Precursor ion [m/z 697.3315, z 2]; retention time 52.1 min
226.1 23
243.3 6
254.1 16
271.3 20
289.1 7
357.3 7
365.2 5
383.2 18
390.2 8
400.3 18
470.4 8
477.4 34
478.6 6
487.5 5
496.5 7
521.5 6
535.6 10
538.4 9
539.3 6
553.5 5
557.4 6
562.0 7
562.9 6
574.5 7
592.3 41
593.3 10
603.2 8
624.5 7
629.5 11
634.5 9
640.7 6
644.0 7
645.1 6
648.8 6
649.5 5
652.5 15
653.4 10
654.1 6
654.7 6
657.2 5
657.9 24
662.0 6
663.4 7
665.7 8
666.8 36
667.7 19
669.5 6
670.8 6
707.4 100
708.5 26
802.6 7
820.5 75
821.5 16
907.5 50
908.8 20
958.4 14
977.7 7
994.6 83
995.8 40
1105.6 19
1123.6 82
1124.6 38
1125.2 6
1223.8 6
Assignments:
| m/z | ion |
|---|---|
| 289.1 | y(3) |
| 390.2 | y(4) |
| 477.4 | y(5) |
| 592.3 | y(6) |
| 707.4 | y(7) |
| 820.5 | y(8) |
| 907.5 | y(9) |
| 994.6 | y(10) |
| 1123.6 | y(11) |
| 271.3 | b(2) |
| 400.3 | b(3) |
| 487.5 | b(4) |
| 1105.6 | b(10) |
| 383.2 | b(3)-NH3 |
| 470.4 | b(4)-NH3 |
| 557.4 | b(5)-NH3 |
| 669.5 | b(6)-H2O |
| 243.3 | a(2) |
| 478.6 | y(5) iso1 |
| 593.3 | y(6) iso1 |
| 708.5 | y(7) iso1 |
| 821.5 | y(8) iso1 |
| 995.8 | y(10) iso1 |
| 1124.6 | y(11) iso1 |
Interpretation: K[Carbamyl]VESSIDDSTGGR - 85% / [Carbamyl]-KVESSIDDSTGGR - 5%
Localization is not certain.
Modified residues: carbamylation on K1 | Formula: C54H92N18O25 | Calculated monoisotopic mass: 1392.6481 Da | Matched intensity: 65% | Bond coverage: 9 of 12

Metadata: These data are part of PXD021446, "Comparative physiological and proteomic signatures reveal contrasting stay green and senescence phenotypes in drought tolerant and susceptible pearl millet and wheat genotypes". Organisms in this study: Triticum aestivum and [Pennisetum] glaucum subsp. monodii. Recorded for this sample: extract: total protein, SDS-PAGE pre-fractionated, in-gel tryptic digest. Enzyme: trypsin. For these measurements the instrument was LTQ Orbitrap Elite and fragmentation was done by CID. Fragment m/z values are accurate only to about 0.5.